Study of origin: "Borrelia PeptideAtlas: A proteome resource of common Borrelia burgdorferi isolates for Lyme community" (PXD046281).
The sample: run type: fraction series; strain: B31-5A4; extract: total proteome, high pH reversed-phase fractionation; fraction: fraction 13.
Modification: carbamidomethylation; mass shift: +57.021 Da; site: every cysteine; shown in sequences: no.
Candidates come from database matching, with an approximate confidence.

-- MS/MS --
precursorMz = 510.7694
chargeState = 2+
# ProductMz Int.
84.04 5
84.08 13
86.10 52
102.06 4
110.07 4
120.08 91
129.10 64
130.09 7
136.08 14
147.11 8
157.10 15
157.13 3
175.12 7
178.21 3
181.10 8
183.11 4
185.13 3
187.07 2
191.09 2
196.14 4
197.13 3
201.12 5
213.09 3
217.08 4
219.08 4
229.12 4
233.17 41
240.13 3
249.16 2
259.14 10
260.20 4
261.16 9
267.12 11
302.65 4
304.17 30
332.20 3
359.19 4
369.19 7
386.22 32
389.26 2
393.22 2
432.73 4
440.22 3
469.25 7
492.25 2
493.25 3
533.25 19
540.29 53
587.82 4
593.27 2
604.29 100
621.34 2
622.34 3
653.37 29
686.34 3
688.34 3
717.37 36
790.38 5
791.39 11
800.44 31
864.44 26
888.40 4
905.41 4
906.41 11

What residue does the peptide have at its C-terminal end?
R (arginine).

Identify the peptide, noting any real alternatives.
GVFIAM[+15.9949]PNR (confidence 0.99)

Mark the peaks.
175.12 is y1, 386.22 is y3, 533.25 is y4, 604.29 is y5, 302.65 is y5++, 717.37 is y6, 359.19 is y6++, 864.44 is y7, 432.73 is y7++, 157.10 is b2, 304.17 is b3, 369.19 is y3-NH3, 469.25 is y4-CH4SO, 540.29 is y5-CH4SO, 653.37 is y6-CH4SO, 800.44 is y7-CH4SO, 129.10 is a2, 157.13 is int IA-CO, 185.13 is int IA, 191.09 is int AM[+15.9949]-CO, 219.08 is int AM[+15.9949], 233.17 is int FI-CO, 261.16 is int FI, 332.20 is int FIA, 86.10 is immonium L/I, 120.08 is immonium F